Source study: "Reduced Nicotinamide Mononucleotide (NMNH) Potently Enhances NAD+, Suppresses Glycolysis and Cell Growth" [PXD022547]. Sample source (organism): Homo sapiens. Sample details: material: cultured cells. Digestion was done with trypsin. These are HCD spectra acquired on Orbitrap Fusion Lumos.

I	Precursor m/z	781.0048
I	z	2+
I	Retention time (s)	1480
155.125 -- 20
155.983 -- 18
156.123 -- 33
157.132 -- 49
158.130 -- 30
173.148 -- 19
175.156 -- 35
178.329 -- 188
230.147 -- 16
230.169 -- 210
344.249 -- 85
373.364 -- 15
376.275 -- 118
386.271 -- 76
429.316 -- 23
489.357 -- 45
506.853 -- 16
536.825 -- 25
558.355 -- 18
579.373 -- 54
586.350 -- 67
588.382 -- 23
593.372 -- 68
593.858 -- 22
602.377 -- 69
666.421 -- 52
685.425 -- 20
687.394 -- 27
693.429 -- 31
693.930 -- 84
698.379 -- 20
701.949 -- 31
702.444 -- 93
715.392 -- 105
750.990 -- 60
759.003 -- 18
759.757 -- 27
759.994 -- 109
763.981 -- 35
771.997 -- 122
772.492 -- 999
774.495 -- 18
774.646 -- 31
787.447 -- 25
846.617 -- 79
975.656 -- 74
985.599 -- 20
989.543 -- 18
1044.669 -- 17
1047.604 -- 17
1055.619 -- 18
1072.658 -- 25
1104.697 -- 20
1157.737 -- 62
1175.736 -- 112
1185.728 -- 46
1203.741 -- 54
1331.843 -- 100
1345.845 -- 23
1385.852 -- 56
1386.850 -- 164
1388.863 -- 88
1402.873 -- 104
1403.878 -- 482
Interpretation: (tmt)-RAEEK(tmt)IK(tmt) [0.99]
Modified residues: a TMT 6/10/11-plex tag on the N-terminus, a TMT 6/10/11-plex tag on K5 and a TMT 6/10/11-plex tag on K7
Molecular formula: C61[13C]12H128N15[15N]3O18
Theoretical neutral mass: 1559.9968 Da
Share of listed intensity explained: 50%
Backbone bonds with an ion: 6 of 6
Protein match: Large ribosomal subunit protein uL15 (RPL27A, P46776)
Position in protein: 132-138
Precursor neutral mass: 1559.995 Da
Peak annotations:
* 230.169 = cleaved tag
* 376.275 = y1+
* 386.271 = b1+
* 429.316 = a2+
* 489.357 = y2+
* 536.825 = b5++
* 558.355 = a3+
* 579.373 = y6-H2O++
* 586.350 = b3+
* 588.382 = y6++
* 593.372 = b6++
* 687.394 = a4+
* 715.392 = b4+
* 771.997 = precursor-H2O++
* 772.492 = precursor-NH3++
* 846.617 = y3+
* 975.656 = y4+
* 1055.619 = b5-NH3+
* 1072.658 = b5+
* 1104.697 = y5+
* 1157.737 = y6-H2O+
* 1175.736 = y6+
* 1185.728 = b6+